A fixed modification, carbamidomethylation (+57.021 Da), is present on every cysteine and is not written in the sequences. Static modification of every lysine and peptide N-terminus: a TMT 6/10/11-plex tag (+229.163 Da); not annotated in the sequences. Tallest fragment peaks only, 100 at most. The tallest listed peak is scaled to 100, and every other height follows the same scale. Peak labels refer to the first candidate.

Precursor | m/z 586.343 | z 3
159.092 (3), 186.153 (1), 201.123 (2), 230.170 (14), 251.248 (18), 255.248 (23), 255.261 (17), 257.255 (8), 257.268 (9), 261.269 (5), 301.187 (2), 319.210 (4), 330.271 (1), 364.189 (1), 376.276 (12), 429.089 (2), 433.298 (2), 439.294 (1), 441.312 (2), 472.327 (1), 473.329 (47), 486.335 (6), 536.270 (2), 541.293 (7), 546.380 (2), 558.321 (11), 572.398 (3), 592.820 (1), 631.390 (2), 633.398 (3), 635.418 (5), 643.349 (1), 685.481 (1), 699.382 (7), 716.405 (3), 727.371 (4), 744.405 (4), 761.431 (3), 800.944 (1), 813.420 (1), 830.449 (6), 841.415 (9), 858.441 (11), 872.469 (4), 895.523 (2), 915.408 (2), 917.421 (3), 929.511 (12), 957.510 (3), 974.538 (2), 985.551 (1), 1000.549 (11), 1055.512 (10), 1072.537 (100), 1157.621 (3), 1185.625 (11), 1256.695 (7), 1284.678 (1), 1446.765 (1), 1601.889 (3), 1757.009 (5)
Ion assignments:
m/z 376.276: y1
m/z 473.329: y2
m/z 572.398: y3
m/z 685.481: y4
m/z 558.321: b3
m/z 744.405: b4
m/z 858.441: b5
m/z 957.510: b6
m/z 1072.537: b7
m/z 1185.625: b8
m/z 541.293: b3-17
m/z 727.371: b4-17
m/z 364.189: b4-17^2
m/z 841.415: b5-17
m/z 1055.512: b7-17
m/z 716.405: a4
m/z 830.449: a5
m/z 929.511: a6
m/z 1157.621: a8
m/z 1757.009: p
m/z 159.092: W immonium
m/z 230.170: intact tag
Assignment: GRDWNVDLVPK (0.99)
Explained intensity: 62% | Cleavages seen: 8 of 10 | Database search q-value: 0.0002 | Protein: Rab GDP dissociation inhibitor (A0A3Q2CAZ5) | Location: 69-79 | Residues the ladder does not order: G1-D3

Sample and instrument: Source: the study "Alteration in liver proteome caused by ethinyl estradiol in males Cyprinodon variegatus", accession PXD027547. Taxon: Cyprinodon variegatus. Sample details: run type: fraction series; material: liver; sex: male; TMT mix: 5 ethinyl estradiol 100 ng/L pools and 5 solvent control (DMSO) pools; time: 7 days exposure. Proteolytic enzyme: trypsin. Recorded on LTQ Orbitrap Elite.